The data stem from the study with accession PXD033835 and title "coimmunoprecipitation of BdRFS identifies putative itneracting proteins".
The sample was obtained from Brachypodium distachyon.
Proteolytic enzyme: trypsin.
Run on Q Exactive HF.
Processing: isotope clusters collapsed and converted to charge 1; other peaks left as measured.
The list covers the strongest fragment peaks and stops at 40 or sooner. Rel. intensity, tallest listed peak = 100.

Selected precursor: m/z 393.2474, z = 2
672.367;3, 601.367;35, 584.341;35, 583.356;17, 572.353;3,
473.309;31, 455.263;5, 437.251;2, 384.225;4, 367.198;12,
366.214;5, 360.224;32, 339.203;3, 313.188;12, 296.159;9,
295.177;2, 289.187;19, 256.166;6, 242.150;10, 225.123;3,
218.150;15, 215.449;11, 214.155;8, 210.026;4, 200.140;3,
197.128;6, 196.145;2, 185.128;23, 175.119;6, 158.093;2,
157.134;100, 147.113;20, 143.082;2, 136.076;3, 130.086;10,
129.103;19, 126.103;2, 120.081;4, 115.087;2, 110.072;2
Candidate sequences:
* LAQLAAAK, probability 0.99
Mass error: -0.6 ppm
Bonds covered: 6 of 7
Protein: Chloride channel protein (LOC100833604, I1I890)
Order not shown by the fragments: L1-A2
Peak identities: 147.11 y1; 218.15 y2; 289.19 y3; 360.22 y4; 473.31 y5; 601.37 y6; 185.13 b2; 313.19 b3; 129.10 y1-H2O; 130.09 y1-NH3; 200.14 y2-H2O; 584.34 y6-NH3; 295.18 b3-H2O; 296.16 b3-NH3; 157.13 a2; 115.09 internal AA-CO; 143.08 internal AA; 214.16 internal QL-CO; 242.15 internal QL; 256.17 internal LAA; 384.23 internal AQLA